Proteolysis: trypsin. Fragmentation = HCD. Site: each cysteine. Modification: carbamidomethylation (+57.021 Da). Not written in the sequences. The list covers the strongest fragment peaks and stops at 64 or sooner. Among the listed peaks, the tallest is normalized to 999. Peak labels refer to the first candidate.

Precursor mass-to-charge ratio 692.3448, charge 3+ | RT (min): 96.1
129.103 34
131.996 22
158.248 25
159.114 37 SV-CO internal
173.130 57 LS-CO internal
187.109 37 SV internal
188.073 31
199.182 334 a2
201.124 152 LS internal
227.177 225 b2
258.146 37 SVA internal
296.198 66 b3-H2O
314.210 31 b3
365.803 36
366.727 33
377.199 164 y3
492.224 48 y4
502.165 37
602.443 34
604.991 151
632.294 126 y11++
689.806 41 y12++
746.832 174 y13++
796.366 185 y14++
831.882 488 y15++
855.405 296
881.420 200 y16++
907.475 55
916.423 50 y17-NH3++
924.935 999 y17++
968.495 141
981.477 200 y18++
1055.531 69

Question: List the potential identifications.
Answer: ILSVAVNDEGSRNLDDMAR
Probability: 0.99